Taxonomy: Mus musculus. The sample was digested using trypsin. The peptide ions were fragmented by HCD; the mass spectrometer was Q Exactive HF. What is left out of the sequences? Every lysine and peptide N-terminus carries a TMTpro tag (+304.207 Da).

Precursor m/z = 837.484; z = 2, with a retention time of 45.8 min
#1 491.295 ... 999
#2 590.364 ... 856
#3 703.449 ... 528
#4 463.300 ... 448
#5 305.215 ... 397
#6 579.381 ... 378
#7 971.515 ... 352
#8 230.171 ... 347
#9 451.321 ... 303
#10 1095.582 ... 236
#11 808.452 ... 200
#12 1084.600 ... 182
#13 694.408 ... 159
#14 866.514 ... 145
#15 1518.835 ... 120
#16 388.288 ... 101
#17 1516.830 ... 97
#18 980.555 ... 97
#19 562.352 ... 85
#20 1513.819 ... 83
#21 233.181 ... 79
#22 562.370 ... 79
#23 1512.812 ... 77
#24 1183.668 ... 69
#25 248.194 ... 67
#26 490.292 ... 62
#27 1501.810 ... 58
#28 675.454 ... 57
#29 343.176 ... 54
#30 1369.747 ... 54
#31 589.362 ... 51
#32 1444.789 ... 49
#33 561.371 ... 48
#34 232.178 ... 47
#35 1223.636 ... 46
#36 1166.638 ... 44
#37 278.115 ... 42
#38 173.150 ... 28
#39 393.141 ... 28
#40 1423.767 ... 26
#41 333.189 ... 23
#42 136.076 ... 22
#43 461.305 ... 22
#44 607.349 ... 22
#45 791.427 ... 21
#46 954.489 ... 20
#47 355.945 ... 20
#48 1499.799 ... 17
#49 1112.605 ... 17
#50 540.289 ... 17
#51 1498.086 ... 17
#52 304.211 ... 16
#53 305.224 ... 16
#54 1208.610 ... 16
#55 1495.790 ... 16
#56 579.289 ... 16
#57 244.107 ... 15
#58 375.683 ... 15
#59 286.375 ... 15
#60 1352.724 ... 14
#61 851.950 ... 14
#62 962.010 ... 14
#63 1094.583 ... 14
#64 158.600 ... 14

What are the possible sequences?
#1 WVIYNDQK [almost certain, 99%]

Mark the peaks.
b1 491.295
b2 590.364
b3 703.449
a1 463.300
whole tag 305.215
y2 579.381
y5 971.515
y1 451.321
b6 1095.582
y4 808.452
y6 1084.600
y3 694.408
b4 866.514
b5 980.555
y2-NH3 562.352
a2 562.370
y7 1183.668
a3 675.454
y2-H2O 561.371
b7 1223.636
y7-NH3 1166.638
int(YN) 278.115
int(YND) 393.141
Imm-Y 136.076
y4-NH3 791.427
y5-NH3 954.489